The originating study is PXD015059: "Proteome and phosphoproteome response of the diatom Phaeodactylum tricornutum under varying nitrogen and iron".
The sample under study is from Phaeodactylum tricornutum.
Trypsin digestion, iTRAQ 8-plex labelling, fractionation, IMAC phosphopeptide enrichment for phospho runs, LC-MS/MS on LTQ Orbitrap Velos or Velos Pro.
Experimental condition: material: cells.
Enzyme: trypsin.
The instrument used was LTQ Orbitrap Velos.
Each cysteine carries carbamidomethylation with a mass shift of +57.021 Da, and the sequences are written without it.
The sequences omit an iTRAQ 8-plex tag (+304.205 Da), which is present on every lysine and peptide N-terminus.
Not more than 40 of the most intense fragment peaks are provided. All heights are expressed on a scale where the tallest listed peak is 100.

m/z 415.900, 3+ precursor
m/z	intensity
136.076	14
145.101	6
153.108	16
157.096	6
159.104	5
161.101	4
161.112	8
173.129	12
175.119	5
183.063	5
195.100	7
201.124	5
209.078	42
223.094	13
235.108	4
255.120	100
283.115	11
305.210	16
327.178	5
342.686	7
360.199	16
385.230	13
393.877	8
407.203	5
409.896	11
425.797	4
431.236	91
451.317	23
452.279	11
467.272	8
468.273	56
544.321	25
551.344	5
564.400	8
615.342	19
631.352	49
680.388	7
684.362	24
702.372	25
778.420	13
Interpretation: YFSIANAR (near certain)
Molecular formula: C50[13C]7H88N15[15N]O15; Calculated monoisotopic mass: 1244.6820 Da; Matched intensity: 54%; Cleavages seen: 6 of 7; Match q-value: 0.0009; Species: Phaeodactylum tricornutum; Residues whose order the peaks leave open: N6-A7
Labelled peaks: y(4) at 431.236, b(1) at 468.273, y(6) at 631.352, b(3) at 702.372, y(5) at 544.321, b(3)-H2O at 684.362, b(2) at 615.342, tag ion at 305.210, y(3) at 360.199, Y immonium at 136.076, y(7) at 778.420, int. SI-CO at 173.129, parent-H2O+++ at 409.896, y(1) at 175.119, int. SI at 201.124, int. FS at 235.108